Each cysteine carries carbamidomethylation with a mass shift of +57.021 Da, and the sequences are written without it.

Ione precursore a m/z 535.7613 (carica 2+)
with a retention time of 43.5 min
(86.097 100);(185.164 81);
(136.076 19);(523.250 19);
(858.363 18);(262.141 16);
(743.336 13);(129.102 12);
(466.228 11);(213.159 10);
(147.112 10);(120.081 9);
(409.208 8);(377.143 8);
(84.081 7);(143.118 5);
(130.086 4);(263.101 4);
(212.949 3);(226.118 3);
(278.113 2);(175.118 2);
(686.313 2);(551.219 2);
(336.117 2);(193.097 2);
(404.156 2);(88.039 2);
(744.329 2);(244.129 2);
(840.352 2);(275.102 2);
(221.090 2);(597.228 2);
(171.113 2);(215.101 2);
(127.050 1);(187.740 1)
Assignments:
147.112,y1 +K
262.141,y2 +D
409.208,y3 +F
466.228,y4 +G
523.250,y5 +G
686.313,y6 +Y
743.336,y7 +G
858.363,y8 +D
213.159,b2 +LV
129.102,y1-H2O
130.086,y1-NH3
244.129,y2-H2O
840.352,y8-H2O
185.164,a2
193.097,internal GY-CO
215.101,internal VD
221.090,internal GY
263.101,internal FD
278.113,internal GYG
336.117,internal DGY
377.143,internal GGFD
84.081,imm K-NH3
86.097,imm L/I
88.039,imm D
120.081,imm F
136.076,imm Y
Peptide call: LVDGYGGFDK
Confidence: confident, 99%
Modifications: none | Molecular formula: C49H71N11O16 | Precursor error: +0.0 ppm | Intensity explained: 93% | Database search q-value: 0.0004 | Observed mass: 1069.508 Da

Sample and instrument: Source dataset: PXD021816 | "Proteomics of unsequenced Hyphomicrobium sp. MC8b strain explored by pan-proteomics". Sample from Hyphomicrobium sp. MC8b. Experimental condition: strain: MC8b; material: cells; medium: mineral minimal medium; time: exponential phase; genome: PRJEB40967. Proteolytic enzyme: trypsin. Measured on Q Exactive HF.